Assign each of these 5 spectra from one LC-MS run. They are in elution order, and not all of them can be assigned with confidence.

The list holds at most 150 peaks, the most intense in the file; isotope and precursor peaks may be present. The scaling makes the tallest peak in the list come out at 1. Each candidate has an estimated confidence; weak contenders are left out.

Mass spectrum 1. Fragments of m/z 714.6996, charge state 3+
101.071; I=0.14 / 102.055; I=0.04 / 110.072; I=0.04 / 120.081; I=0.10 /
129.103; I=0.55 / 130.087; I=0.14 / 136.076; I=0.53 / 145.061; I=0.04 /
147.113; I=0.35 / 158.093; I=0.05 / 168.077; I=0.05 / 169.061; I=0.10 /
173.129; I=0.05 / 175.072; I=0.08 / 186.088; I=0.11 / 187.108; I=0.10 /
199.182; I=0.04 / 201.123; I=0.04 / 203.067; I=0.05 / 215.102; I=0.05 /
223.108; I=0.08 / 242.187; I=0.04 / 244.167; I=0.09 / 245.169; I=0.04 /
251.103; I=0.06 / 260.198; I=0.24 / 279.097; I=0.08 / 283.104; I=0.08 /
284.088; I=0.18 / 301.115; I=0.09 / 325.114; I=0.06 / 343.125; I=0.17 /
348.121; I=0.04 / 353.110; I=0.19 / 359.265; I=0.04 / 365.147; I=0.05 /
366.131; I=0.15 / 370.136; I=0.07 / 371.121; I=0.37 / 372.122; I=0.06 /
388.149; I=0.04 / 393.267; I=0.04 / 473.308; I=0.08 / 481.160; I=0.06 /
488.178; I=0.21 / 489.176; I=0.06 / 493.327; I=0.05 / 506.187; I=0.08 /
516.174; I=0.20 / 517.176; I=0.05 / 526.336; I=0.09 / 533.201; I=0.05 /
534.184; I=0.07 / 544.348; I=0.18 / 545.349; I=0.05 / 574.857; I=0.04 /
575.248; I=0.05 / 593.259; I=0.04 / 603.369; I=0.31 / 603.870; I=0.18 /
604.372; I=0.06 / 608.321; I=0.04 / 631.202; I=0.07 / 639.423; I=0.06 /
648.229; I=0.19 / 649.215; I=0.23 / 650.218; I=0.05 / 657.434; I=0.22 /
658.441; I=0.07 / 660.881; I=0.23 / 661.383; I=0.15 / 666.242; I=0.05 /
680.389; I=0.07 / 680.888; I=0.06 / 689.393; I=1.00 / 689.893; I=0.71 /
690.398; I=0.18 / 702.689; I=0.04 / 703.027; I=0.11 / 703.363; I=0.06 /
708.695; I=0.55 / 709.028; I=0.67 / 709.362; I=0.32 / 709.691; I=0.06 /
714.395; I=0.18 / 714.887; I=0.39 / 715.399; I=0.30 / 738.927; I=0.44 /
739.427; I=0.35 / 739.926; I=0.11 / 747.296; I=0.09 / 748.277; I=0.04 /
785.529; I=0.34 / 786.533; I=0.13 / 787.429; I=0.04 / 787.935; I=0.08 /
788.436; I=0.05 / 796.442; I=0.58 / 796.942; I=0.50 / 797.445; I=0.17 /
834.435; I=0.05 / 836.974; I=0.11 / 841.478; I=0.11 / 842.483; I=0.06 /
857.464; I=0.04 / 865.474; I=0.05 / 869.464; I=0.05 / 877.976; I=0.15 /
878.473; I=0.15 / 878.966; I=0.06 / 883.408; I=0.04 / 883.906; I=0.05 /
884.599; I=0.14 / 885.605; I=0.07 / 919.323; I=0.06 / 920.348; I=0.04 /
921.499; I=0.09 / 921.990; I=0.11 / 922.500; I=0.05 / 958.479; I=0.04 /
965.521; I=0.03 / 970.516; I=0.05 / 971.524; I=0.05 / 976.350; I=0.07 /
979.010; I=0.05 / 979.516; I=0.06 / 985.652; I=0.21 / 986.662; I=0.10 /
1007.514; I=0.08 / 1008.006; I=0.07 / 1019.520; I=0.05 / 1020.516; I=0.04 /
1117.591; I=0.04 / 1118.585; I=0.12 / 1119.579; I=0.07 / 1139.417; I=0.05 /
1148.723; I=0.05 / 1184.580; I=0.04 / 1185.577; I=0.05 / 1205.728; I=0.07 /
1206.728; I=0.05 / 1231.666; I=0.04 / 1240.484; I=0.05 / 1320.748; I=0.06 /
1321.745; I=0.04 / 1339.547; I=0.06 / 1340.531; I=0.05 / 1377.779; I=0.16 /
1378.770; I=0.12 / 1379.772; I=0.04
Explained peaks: 147.113 y1, 260.198 y2, 359.265 y3, 473.308 y4, 544.348 y5, 657.434 y6, 785.529 y7, 393.267 y7 2+, 884.599 y8, 985.652 y9, 493.327 y9 2+, 574.857 y10 2+, 1205.728 y11, 603.369 y11 2+, 1320.748 y12, 660.881 y12 2+, 1377.779 y13, 689.393 y13 2+, 738.927 y14 2+, 796.442 y15 2+, 877.976 y16 2+, 921.499 y17 2+, 979.010 y18 2+, 1007.514 y19 2+, 186.088 b2, 301.115 b3, 388.149 b4, 666.242 b6, 129.103 y1-H2O, 130.087 y1-NH3, 242.187 y2-H2O, 680.389 y13-H2O 2+, 787.429 y15-H2O 2+, 787.935 y15-NH3 2+, 869.464 y16-NH3 2+, 168.077 b2-H2O, 169.061 b2-NH3, 283.104 b3-H2O, 284.088 b3-NH3, 370.136 b4-H2O, 371.121 b4-NH3, 533.201 b5-H2O, 534.184 b5-NH3, 648.229 b6-H2O, 649.215 b6-NH3, 747.296 b7-H2O, 748.277 b7-NH3, 1240.484 b12-H2O, 1339.547 b13-H2O, 1340.531 b13-NH3, 883.408 b17-H2O 2+, 883.906 b17-NH3 2+, 101.071 a1, 158.093 a2, 708.695 parent-H2O 3+, 173.129 int. TV-CO, 175.072 int. DS-CO, 187.108 int. DV-CO, 201.123 int. TV, 203.067 int. DS, 215.102 int. DV, 223.108 int. SY-CO, 251.103 int. SY, 279.097 int. YD, 348.121 int. DSY-H2O, 366.131 int. DSY, 481.160 int. DSYD, 136.076 immonium Y, 372.122 b4-NH3 13C, 545.349 y5 13C, 603.870 y11 2+ 13C, 604.372 y11 2+ 13C2, 650.218 b6-NH3 13C, 658.441 y6 13C, 661.383 y12 2+ 13C, 680.888 y13-H2O 2+ 13C, 689.893 y13 2+ 13C, 690.398 y13 2+ 13C2, 709.028 parent-H2O 3+ 13C, 709.362 parent-H2O 3+ 13C2, 709.691 parent-H2O 3+ 13C3, 739.427 y14 2+ 13C, 739.926 y14 2+ 13C2, 786.533 y7 13C, 788.436 y15-NH3 2+ 13C, 796.942 y15 2+ 13C, 797.445 y15 2+ 13C2, 878.473 y16 2+ 13C, 885.605 y8 13C, 979.516 y18 2+ 13C, 986.662 y9 13C, 1206.728 y11 13C, 1321.745 y12 13C
Ranked matches:
1. QGDSYDVGN(deam)GYTVKIANVLK (99%)
Modified residues: deamidation on N9; Calculated mass: 2141.0641 Da; Precursor error: +6.0 ppm; Bonds covered: 19 of 19

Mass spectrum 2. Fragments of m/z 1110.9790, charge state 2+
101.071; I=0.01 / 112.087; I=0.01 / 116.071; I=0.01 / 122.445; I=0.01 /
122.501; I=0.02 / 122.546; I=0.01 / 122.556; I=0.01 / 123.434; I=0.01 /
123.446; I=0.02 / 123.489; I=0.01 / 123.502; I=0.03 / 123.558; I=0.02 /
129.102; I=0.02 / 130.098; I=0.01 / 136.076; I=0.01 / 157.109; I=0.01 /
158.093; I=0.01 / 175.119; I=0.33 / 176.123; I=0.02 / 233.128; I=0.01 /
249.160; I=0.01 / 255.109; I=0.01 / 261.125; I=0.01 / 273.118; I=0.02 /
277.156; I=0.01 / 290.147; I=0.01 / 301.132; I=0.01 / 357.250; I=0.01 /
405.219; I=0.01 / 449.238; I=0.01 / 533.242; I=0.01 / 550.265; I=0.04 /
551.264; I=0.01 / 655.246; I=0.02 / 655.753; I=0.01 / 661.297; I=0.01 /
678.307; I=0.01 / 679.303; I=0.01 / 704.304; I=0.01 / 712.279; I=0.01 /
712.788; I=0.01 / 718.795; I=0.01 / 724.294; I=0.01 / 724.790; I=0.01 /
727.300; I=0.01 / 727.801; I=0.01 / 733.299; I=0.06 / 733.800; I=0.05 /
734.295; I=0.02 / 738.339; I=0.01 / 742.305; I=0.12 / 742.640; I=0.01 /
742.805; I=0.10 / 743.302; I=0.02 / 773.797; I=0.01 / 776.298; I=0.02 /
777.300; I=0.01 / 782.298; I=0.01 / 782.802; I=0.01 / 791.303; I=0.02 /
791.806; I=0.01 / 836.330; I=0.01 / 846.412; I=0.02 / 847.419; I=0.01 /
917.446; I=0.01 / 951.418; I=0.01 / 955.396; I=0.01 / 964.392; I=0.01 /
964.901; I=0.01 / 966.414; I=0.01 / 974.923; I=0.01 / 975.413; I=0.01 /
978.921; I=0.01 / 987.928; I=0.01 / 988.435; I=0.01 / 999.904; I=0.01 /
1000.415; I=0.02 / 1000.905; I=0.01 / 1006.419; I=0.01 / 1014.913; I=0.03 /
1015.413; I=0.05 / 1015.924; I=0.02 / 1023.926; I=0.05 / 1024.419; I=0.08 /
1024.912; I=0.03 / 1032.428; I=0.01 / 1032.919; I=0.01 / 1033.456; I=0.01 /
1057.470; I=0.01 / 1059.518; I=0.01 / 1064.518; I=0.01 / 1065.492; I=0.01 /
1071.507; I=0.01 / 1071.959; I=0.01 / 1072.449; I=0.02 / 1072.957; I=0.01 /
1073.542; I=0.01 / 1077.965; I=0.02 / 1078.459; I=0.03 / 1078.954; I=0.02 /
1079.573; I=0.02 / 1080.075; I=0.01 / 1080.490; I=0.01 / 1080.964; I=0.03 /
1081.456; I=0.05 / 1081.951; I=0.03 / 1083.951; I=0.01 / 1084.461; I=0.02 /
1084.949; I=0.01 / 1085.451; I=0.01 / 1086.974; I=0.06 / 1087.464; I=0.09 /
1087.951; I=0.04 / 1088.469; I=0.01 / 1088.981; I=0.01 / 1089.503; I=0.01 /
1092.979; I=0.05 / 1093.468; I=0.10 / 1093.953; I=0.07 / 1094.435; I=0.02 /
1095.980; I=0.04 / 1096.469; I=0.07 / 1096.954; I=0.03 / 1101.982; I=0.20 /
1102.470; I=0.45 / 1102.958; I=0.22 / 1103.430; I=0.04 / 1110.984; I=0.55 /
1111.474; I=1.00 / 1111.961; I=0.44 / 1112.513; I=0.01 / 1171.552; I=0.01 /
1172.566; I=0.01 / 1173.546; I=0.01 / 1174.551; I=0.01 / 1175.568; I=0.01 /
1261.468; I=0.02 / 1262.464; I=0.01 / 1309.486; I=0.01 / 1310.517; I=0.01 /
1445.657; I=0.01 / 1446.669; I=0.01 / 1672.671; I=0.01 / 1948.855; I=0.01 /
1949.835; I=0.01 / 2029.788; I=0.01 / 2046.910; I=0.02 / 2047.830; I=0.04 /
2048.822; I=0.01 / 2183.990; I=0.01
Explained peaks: 175.119 y1, 290.147 y2, 550.265 y4, 846.412 y7, 917.446 y8, 1064.518 y9, 1445.657 y12, 277.156 b2, 405.219 b3, 776.298 b6, 157.109 y1-H2O, 158.093 y1-NH3, 273.118 y2-NH3, 533.242 y4-NH3, 661.297 y5-NH3, 791.303 y13-NH3 2+, 964.392 y16-NH3 2+, 2029.788 b17-NH3, 249.160 a2, 1101.982 parent-H2O 2+, 1102.470 parent-NH3 2+, 101.071 immonium Q, 112.087 immonium R-NH3, 136.076 immonium Y, 176.123 y1 13C, 551.264 y4 13C, 777.300 b6 13C, 791.806 y13-NH3 2+ 13C, 847.419 y7 13C, 964.901 y16-NH3 2+ 13C, 1446.669 y12 13C
Ranked matches:
1. YIQFADSMYFAPAQPYDR, carrying a calcium ion in place of two protons (+37.947 Da) at an undetermined site (90%)

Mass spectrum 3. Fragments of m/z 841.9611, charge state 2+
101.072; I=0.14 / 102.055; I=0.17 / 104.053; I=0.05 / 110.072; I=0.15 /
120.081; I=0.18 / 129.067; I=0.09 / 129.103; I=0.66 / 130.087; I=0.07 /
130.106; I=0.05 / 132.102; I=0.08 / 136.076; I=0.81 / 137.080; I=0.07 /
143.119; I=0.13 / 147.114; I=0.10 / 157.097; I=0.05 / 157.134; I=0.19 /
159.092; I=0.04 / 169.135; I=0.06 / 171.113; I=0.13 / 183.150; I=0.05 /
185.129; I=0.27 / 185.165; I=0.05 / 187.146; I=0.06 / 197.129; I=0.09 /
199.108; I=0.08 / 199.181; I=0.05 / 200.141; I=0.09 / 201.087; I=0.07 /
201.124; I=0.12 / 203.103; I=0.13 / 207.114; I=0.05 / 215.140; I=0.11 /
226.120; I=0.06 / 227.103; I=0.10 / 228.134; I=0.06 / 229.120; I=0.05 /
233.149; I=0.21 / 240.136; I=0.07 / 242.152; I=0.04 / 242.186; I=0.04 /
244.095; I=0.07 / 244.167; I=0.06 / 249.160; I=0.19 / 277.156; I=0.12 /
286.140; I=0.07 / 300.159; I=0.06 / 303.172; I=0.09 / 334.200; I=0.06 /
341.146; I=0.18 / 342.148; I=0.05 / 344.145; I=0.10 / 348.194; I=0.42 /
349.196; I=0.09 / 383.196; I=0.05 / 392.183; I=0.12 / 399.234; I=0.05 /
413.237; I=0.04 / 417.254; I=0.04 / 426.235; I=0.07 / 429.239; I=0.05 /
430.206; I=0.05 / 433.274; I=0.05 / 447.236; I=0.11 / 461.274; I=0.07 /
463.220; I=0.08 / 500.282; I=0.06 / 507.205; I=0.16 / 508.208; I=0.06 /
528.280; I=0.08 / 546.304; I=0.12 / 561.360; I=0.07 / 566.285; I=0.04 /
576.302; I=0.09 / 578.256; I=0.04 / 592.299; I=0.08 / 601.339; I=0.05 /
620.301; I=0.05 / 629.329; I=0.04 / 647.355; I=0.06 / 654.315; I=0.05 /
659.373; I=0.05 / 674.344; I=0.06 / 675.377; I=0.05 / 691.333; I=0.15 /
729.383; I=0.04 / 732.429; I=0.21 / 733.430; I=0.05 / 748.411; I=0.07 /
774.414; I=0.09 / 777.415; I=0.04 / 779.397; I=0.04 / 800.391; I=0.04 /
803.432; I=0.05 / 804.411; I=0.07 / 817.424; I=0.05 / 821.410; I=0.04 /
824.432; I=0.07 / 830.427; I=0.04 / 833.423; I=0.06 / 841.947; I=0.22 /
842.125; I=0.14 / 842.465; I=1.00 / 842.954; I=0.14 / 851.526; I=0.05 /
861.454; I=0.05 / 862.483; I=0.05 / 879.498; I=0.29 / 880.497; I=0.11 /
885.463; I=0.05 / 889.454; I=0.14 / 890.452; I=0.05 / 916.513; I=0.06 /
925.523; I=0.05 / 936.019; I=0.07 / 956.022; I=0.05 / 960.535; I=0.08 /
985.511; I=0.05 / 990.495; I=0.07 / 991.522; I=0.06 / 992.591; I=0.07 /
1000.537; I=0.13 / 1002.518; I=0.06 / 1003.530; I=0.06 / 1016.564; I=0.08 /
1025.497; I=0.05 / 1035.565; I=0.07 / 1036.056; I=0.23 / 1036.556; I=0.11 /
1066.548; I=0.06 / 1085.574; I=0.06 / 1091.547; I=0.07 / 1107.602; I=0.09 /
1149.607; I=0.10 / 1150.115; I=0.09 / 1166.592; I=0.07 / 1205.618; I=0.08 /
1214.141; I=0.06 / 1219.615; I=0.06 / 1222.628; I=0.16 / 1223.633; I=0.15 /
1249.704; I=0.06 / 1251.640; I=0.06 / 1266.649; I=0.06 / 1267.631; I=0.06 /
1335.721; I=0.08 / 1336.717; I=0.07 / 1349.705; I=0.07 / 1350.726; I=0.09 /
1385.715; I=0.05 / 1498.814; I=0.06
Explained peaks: 132.102 y1, 233.149 y2, 334.200 y3, 433.274 y4, 561.360 y5, 732.429 y7, 879.498 y8, 992.591 y9, 1107.602 y10, 1222.628 y11, 1335.721 y12, 185.129 b2, 348.194 b3, 461.274 b4, 576.302 b5, 691.333 b6, 804.411 b7, 1349.705 b12, 215.140 y2-H2O, 862.483 y8-NH3, 1205.618 y11-NH3, 990.495 b9-H2O, 157.134 a2, 344.145 int. LDD, 392.183 int. YLD, 399.234 int. GNKV, 447.236 int. FGNK, 463.220 int. AYLD, 507.205 int. YLDD, 120.081 immonium F, 136.076 immonium Y, 137.080 immonium Y 13C, 349.196 b3 13C, 508.208 int. YLDD 13C, 733.430 y7 13C, 880.497 y8 13C, 1223.633 y11 13C, 1336.717 y12 13C
Ranked matches:
1. LAYLDDIFGNKVTTL (99%)
Modified residues: none; Calculated mass: 1681.8927 Da; Precursor error: +8.9 ppm; Bonds covered: 12 of 14

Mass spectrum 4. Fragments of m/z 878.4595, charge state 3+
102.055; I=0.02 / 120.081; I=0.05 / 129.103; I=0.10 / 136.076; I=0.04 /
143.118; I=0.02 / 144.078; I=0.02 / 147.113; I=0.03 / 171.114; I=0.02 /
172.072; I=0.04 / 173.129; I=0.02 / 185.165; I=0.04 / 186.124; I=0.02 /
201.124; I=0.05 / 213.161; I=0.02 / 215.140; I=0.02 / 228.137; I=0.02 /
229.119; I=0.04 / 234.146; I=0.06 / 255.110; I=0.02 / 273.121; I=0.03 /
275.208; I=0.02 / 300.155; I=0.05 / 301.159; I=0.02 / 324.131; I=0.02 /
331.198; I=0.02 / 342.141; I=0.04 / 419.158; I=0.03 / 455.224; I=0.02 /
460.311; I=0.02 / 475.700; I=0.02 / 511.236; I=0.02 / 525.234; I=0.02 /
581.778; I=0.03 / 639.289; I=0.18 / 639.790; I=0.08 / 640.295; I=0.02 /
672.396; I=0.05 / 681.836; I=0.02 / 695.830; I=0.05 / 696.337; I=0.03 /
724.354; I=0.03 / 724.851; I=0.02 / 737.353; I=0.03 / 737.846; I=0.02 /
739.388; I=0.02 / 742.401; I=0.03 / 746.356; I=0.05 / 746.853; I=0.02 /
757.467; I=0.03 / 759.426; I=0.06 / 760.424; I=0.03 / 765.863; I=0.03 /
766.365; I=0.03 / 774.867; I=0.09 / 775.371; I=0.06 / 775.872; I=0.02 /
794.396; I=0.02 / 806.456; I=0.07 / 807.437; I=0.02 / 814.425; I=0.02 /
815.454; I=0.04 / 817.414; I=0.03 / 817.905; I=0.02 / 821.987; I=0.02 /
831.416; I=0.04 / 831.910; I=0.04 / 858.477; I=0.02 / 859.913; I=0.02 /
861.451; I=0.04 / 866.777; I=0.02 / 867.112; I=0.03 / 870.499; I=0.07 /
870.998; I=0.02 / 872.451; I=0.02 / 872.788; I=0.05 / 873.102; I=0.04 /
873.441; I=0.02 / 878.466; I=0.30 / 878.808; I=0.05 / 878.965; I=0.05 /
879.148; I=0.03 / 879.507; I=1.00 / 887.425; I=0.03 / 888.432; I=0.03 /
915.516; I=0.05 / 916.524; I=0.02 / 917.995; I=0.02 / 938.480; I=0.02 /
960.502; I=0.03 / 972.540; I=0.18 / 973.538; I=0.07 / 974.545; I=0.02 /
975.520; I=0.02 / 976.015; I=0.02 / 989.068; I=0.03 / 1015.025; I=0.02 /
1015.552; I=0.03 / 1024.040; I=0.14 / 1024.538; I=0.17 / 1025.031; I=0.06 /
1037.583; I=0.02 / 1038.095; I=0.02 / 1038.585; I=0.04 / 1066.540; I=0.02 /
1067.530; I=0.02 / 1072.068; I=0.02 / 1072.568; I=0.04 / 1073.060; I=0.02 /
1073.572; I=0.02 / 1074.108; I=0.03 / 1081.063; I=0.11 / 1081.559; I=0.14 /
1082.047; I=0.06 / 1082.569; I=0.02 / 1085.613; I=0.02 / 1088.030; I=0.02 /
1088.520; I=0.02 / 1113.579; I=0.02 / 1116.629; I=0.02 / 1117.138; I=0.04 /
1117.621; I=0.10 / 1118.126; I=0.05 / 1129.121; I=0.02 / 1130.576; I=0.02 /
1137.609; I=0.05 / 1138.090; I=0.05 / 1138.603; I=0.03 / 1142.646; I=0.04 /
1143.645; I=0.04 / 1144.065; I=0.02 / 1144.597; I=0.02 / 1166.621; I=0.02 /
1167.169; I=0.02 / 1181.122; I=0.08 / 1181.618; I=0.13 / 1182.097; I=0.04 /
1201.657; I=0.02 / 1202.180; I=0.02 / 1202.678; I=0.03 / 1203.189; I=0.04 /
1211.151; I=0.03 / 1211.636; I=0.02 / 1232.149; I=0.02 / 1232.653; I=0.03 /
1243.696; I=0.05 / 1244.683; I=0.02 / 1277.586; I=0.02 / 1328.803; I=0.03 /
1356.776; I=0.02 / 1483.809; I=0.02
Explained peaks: none
Ranked matches: no reliable match

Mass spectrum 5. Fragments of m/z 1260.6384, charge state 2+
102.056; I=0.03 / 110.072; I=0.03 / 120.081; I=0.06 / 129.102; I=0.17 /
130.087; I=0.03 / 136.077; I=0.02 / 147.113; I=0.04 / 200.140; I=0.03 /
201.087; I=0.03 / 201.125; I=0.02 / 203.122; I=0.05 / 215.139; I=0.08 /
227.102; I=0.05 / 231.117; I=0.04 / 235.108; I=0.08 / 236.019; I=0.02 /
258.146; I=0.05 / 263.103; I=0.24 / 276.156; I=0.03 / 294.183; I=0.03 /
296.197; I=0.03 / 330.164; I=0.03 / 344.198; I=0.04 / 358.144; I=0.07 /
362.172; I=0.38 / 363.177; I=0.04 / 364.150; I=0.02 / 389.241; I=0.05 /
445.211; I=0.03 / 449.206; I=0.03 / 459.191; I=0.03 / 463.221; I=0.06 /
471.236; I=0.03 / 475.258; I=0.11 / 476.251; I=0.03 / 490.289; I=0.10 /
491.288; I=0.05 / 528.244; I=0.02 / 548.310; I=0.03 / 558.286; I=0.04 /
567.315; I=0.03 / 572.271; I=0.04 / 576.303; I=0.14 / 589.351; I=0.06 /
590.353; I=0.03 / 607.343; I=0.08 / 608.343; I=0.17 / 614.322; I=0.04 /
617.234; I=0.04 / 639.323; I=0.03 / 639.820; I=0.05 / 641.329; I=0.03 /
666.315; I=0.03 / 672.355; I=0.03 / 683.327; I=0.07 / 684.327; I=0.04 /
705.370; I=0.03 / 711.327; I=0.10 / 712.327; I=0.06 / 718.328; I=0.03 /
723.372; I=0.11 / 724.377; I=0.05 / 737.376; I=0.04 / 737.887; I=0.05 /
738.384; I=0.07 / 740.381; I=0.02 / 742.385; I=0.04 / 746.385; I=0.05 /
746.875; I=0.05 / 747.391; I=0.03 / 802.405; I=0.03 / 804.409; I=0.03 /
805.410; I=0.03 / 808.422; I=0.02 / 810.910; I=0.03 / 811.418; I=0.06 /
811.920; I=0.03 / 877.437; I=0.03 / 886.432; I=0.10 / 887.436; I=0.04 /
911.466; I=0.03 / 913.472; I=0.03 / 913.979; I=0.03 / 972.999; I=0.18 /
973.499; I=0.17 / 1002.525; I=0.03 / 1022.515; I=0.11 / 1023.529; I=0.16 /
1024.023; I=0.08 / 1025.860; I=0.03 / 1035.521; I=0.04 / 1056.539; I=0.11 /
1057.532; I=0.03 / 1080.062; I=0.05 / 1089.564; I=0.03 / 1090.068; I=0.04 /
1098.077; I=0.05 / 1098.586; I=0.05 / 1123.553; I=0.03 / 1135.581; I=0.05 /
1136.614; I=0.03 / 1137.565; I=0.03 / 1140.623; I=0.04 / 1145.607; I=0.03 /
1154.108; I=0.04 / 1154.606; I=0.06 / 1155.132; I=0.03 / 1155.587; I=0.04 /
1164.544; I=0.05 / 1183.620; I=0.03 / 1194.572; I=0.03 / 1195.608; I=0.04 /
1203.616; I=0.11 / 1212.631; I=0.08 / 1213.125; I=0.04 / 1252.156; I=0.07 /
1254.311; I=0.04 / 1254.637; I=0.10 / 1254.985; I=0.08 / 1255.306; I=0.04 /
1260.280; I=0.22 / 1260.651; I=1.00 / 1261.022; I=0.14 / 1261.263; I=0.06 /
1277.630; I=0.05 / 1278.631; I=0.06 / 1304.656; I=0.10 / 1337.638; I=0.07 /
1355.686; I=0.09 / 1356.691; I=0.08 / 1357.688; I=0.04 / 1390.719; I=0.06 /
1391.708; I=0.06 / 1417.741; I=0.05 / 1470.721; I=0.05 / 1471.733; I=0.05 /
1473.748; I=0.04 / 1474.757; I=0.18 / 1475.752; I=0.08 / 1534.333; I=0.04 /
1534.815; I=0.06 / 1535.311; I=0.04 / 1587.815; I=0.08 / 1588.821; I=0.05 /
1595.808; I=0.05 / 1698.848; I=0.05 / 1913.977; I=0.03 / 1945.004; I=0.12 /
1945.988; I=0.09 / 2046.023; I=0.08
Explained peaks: 147.113 y1, 294.183 y2, 608.343 y5, 723.372 y6, 886.432 y7, 1056.539 y9, 1203.616 y10, 1304.656 y11, 1417.741 y12, 1474.757 y13, 737.887 y13 2+, 1945.004 y17, 972.999 y17 2+, 2046.023 y18, 1023.529 y18 2+, 1080.062 y19 2+, 263.103 b2, 362.172 b3, 475.258 b4, 576.303 b5, 802.405 b7, 129.102 y1-H2O, 130.087 y1-NH3, 705.370 y6-H2O, 558.286 b5-H2O, 235.108 a2, 548.310 a5, 1260.651 parent 2+, 215.139 int. IT, 227.102 int. PE, 258.146 int. KE, 358.144 int. PEM, 449.206 int. GIYN(deam), 459.191 int. TPEM, 102.056 immonium E, 120.081 immonium F, 136.077 immonium Y, 363.177 b3 13C, 724.377 y6 13C, 738.384 y13 2+ 13C, 887.436 y7 13C, 973.499 y17 2+ 13C, 1024.023 y18 2+ 13C, 1475.752 y13 13C
Ranked matches:
1. DFVITPEMIGLTFGIYN(deam)GKEFK (99%)
Modified residues: deamidation on N17; Calculated mass: 2519.2658 Da; Precursor error: -1.4 ppm; Bonds covered: 15 of 21

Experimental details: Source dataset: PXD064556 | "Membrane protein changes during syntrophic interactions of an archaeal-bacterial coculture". Organisms in this study: Nitratidesulfovibrio vulgaris str. Hildenborough and Methanococcus maripaludis S2. Experimental condition: treatment: monoculture; material: whole cells; medium: CCMA medium, anaerobic, 37 °C; time: stationary phase. The protease used was trypsin. MS/MS on Orbitrap Exploris 480, fragmentation by HCD.